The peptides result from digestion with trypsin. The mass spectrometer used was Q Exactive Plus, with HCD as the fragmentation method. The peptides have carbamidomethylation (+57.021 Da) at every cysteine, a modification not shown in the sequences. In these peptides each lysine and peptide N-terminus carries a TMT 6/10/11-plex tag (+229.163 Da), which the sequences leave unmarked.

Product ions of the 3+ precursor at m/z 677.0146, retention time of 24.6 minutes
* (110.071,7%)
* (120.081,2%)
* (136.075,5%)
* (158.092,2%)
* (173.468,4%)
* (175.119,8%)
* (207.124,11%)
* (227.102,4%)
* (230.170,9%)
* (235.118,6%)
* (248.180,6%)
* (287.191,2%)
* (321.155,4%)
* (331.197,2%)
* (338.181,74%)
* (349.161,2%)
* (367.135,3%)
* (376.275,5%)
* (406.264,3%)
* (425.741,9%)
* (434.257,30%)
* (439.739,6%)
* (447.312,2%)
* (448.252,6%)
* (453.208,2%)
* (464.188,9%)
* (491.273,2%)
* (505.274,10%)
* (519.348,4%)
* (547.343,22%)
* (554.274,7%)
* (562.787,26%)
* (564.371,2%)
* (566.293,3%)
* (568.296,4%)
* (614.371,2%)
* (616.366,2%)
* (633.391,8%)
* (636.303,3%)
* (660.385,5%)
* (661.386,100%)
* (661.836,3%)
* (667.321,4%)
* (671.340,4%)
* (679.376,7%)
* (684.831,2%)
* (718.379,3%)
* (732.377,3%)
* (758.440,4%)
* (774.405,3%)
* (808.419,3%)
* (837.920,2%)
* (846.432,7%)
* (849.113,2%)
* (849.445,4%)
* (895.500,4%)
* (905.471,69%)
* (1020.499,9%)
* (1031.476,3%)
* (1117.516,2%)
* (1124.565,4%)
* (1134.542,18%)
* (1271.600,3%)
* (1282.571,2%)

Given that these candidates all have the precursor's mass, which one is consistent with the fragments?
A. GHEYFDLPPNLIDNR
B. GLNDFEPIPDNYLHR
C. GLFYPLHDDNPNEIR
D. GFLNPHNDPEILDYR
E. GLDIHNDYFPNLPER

Candidate D. Matched b and y ion counts: 2 for A, 5 for B, 3 for C, 24 for D and 2 for E.

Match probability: 99%
Annotation: 175.119 = y1 | 338.181 = y2 | 453.208 = y3 | 566.293 = y4 | 679.376 = y5 | 808.419 = y6 | 905.471 = y7 | 1020.499 = y8 | 1134.542 = y9 | 1271.600 = y10 | 636.303 = y10++ | 684.831 = y11++ | 287.191 = b1 | 434.257 = b2 | 547.343 = b3 | 661.386 = b4 | 758.440 = b5 | 895.500 = b6 | 448.252 = b6++ | 505.274 = b7++ | 1124.565 = b8 | 562.787 = b8++ | 732.377 = b11++ | 846.432 = b13++ | 158.092 = y1-NH3 | 321.155 = y2-NH3 | 1117.516 = y9-NH3 | 439.739 = b6-NH3++ | 554.274 = b8-NH3++ | 667.321 = b10-NH3++ | 837.920 = b13-NH3++ | 406.264 = a2 | 519.348 = a3 | 633.391 = a4 | 671.340 = parent-NH3+++ | 207.124 = int. PH-CO | 227.102 = int. PE | 235.118 = int. PH | 349.161 = int. NPH | 367.135 = int. HND | 464.188 = int. PHND | 568.296 = int. PEILD | 110.071 = imm H | 120.081 = imm F | 136.075 = imm Y | 230.170 = intact tag